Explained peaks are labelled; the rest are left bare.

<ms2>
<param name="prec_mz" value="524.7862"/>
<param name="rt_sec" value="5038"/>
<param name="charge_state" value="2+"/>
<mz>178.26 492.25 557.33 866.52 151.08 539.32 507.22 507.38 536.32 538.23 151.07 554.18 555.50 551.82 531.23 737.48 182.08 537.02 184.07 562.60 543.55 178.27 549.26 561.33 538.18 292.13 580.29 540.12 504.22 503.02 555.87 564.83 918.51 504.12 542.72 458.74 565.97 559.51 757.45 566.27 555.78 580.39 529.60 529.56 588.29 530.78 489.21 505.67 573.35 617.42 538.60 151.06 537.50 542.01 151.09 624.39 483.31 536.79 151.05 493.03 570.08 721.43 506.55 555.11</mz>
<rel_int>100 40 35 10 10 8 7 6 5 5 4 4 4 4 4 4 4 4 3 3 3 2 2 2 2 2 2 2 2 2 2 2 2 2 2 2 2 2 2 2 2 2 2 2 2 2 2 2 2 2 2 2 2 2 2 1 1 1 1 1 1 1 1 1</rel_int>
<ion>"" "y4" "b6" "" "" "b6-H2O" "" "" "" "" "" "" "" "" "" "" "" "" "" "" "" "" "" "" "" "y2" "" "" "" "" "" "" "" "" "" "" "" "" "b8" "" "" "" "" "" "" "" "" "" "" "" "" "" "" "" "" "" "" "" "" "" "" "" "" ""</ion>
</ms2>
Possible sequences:
* GVISSISLSW, probability 35%
* another sequence or form, probability 65%

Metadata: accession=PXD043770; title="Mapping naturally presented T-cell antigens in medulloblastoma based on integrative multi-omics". Derived from Homo sapiens. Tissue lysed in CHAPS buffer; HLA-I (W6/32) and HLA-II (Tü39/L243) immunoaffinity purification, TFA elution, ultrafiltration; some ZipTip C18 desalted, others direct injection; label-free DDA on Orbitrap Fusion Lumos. The peptides were not produced by a protease digestion step. Setup: Orbitrap Fusion Lumos, CID.